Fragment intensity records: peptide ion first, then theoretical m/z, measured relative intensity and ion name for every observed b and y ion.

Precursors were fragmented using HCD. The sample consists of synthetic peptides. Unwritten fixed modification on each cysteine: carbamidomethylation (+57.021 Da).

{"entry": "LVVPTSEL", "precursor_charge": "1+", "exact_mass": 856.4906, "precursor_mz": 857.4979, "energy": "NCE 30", "mass": [213.160,261.145,312.228,348.177,409.281,449.224,546.277,645.345], "i": [22,3,4,11,1,6,100,14], "assignment": ["b2","y2","b3","y3","b4","y4","y5","y6"]}

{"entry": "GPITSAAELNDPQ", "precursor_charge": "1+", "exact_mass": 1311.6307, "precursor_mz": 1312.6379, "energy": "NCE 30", "mass": [147.076,155.081,244.129,268.166,359.156,369.213,456.245,473.199,527.282,586.283,598.320,715.326,727.362,840.446,1069.516], "i": [6,7,100,12,27,17,12,4,15,10,22,5,32,14,12], "assignment": ["y1","b2","y2","b3","y3","b4","b5","y4","b6","y5","b7","y6","b8","b9","b11"]}

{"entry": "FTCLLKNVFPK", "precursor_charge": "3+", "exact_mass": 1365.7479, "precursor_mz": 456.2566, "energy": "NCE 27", "mass": [147.113,244.166,249.123,366.724,391.234,409.154,423.266,439.234,479.808,488.768,490.302,522.238,559.823,604.345,610.347,635.322,732.440,763.417,845.524,877.460,958.608,976.528], "i": [6,51,12,5,13,4,4,1,7,1,4,4,67,14,100,2,10,1,9,3,5,8], "assignment": ["y1","y2","b2","y6^2","y3","b3","y7^2","b7^2","y8^2","b8^2","y4","b4","y9^2","y5","y10^2","b5","y6","b6","y7","b7","y8","b8"]}

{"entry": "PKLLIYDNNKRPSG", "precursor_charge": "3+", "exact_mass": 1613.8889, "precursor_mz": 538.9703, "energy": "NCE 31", "mass": [163.071,226.155,260.124,329.685,339.239,386.707,416.225,444.220,452.323,525.752,544.320,565.407,582.294,638.836,658.363,695.378,759.425,772.406,843.497,887.433,1050.496,1163.580], "i": [1,29,10,6,14,9,13,4,6,22,6,5,33,47,4,100,40,7,4,12,15,6], "assignment": ["y2","b2","y3","y6^2","b3","y7^2","y4","y8^2","b4","y9^2","y5","b5","y10^2","y11^2","y6","y12^2","y13^2","y7","b7","y8","y9","y10"]}

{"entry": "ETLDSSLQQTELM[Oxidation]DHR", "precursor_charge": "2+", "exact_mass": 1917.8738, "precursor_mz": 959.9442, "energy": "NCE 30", "mass": [175.119,231.098,312.178,344.182,427.205,459.209,546.241,574.240,587.269,633.273,643.812,687.324,730.844,746.357,788.357,816.367,844.899,874.415,895.423,917.415,1002.474,1045.473,1173.532,1286.616,1373.648,1460.680,1575.707], "i": [23,16,100,4,13,10,7,17,6,5,5,27,21,4,11,19,11,5,4,42,4,38,43,17,14,9,7], "assignment": ["y1","b2","y2","b3","y3","b4","b5","y4","y9^2","b6","y10^2","y5","y12^2","b7","y13^2","y6","y14^2","b8","y15^2","y7","b9","y8","y9","y10","y11","y12","y13"]}

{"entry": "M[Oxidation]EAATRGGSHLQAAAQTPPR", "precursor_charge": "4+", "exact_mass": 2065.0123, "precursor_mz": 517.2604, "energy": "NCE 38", "mass": [175.119,185.116,272.172,277.085,348.122,369.224,419.200,439.195,470.272,507.725,564.267,598.331,628.296,663.815,669.368,699.333,740.405,811.442,849.405,877.383,939.501], "i": [54,16,37,12,5,100,5,12,65,28,16,39,32,14,43,6,33,45,6,18,18], "assignment": ["y1","y3^2","y2","b2","b3","y3","b12^3","b9^2","y4","b10^2","b11^2","y5","b12^2","b13^2","y6","b14^2","y7","y8","b17^2","b9","y9"]}